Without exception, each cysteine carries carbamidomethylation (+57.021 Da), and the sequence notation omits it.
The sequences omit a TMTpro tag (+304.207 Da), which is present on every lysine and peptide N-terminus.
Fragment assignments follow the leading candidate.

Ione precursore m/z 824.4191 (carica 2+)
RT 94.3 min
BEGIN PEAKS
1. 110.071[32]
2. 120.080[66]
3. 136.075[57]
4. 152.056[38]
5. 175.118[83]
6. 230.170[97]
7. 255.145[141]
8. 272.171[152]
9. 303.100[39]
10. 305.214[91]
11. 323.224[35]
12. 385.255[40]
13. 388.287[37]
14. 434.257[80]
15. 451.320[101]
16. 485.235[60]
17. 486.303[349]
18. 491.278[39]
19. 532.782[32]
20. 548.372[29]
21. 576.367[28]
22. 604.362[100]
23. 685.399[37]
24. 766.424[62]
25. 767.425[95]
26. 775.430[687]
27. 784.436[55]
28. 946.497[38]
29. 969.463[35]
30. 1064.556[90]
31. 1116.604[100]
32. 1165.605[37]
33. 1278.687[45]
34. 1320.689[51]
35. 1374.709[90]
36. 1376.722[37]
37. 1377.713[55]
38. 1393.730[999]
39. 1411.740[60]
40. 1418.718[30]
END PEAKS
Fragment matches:
ion	m/z
y1 +R	175.118
y2 +P	272.171
y3 +L	385.255
y4 +T	486.303
b1 +E	434.257
b2 +G	491.278
b3 +L	604.362
b4 +Y	767.425
y2-NH3	255.145
y8-H3PO4	946.497
y10-H3PO4	1116.604
b7-H3PO4	1064.556
b8-H3PO4	1165.605
b9-H3PO4	1278.687
a3	576.367
precursor-H3PO4++	775.430
Y immonium	136.075
whole tag	305.214
Ranking:
* EGLYLS[Phospho]DTLPR (secure, 99%)
Modifications: phosphorylation on S6
Calculated mass: 1646.8241 Da
Bond coverage: 8 of 10
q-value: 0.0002
Protein match: Pleckstrin homology-like domain family B member 2 (Phldb2, Q8K1N2)
Organism: Mus musculus
Observed mass: 1646.824 Da

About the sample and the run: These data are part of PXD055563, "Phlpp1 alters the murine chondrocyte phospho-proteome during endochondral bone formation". Material from Mus musculus was analysed. The proteins had been digested by trypsin. The experiment used Orbitrap Fusion Lumos as its mass spectrometer.